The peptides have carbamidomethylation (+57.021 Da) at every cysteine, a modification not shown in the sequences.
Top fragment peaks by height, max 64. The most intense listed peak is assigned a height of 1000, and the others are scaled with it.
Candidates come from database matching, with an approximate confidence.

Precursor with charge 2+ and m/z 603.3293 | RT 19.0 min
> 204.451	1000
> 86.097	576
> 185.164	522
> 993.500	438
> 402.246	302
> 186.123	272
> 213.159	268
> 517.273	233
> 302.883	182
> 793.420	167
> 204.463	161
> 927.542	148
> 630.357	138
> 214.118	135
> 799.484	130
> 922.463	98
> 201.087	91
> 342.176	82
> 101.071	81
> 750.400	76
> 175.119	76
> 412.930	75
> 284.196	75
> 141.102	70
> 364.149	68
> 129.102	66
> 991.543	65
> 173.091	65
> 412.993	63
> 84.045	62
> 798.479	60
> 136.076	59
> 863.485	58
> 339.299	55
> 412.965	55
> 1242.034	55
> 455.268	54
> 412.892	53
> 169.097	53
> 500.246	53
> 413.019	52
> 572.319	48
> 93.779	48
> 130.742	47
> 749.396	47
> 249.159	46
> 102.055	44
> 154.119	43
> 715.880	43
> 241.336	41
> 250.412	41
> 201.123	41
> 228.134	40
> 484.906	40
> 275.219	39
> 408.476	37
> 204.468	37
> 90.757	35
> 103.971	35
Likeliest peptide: IVAEYLN[Deamidated]GAVR
Assignment confidence: almost certain, 99%
Competing matches: none in contention
Calculated monoisotopic mass: 1204.6452 Da
Precursor mass error: -0.9 ppm
Backbone bonds with an ion: 7 of 10
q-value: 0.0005
Organism: Mus musculus
Precursor neutral mass: 1204.644 Da
Order not fixed by the main ion series: I1-V2, G8-V10
Marked peaks: {"imm(E-18)": 84.045, "imm(L/I)": 86.097, "imm(E)": 102.055, "imm(Y)": 136.076, "internal AE-28": 173.091, "y1": 175.119, "a2": 185.164, "internal AE": 201.087, "b2": 213.159, "internal GAV": 228.134, "b3": 284.196, "internal AEY": 364.149, "y4": 402.246, "y5-17": 500.246, "y5": 517.273, "y6": 630.357, "y7": 793.420, "y8": 922.463, "y9": 993.500}

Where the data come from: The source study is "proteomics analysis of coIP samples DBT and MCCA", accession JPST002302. The sample was obtained from Mus musculus. Sample details: genotype: wild type; treatment: IgG control pull-down. The protein sample was treated with trypsin for digestion. The instrument in this experiment was Q Exactive; ions were fragmented by HCD.